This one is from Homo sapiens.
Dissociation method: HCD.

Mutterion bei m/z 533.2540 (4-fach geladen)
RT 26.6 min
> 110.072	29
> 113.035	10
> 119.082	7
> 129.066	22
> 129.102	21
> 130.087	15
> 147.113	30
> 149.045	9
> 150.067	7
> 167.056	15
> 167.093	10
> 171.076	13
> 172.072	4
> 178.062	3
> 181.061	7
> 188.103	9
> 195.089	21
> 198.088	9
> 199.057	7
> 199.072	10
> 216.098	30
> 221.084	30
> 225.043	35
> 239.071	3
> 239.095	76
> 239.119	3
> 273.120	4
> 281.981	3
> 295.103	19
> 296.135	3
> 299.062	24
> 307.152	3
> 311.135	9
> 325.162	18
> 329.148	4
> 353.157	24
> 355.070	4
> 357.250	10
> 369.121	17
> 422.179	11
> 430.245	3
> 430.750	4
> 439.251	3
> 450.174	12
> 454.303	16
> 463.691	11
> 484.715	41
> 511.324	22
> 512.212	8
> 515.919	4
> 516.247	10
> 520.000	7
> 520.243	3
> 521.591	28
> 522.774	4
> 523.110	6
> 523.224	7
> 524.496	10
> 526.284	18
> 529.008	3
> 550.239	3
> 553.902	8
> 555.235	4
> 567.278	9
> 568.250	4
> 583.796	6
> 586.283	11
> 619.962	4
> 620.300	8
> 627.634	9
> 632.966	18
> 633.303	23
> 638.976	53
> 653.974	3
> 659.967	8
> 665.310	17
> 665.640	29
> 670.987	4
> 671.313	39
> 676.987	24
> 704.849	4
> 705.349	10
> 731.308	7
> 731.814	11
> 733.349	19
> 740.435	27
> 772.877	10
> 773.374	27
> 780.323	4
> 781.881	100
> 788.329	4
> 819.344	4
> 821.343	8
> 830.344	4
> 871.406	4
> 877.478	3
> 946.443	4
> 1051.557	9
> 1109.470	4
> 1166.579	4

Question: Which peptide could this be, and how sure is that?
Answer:
#1 TNGTGHPGNQDSSHTQGPPLK | 0.99

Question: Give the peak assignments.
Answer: immonium H (110.072), y1-18 (129.102), y1-17 (130.087), y1 (147.113), internal GH-28 (167.093), internal NG (172.072), a2 (188.103), internal GH (195.089), b2-18 (198.088), b2-17 (199.072), b2 (216.098), b3 (273.120), internal TGH (296.135), b8-17^2 (353.157), y3 (357.250), y8-18^2 (430.245), y8^2 (439.251), y4 (454.303), y5 (511.324), internal PGNQD (512.212), y15^3 (521.591), y10^2 (526.284), precursor-17^4 (529.008), b6-18 (550.239), y16^3 (567.278), b6 (568.250), y11^2 (583.796), y17^3 (586.283), y18^3 (619.962), y19^3 (638.976), b7 (665.310), y20^3 (676.987), y13^2 (704.849), y14^2 (733.349), y7 (740.435), y15-18^2 (772.877), y15-17^2 (773.374), y15^2 (781.881), b9-17 (819.344), b17-17^2 (830.344), y8 (877.478), y10 (1051.557), y11 (1166.579)

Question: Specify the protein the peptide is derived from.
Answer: Cyclin-dependent kinase 8 (CDK8, P49336), residues 382 to 402.

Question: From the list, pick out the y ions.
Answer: y1, y3, y4, y5, y7, y8, y10, y11, y13, y14, y15, y16, y17, y18, y19 and y20.

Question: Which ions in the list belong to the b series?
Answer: b2, b3, b6 and b7.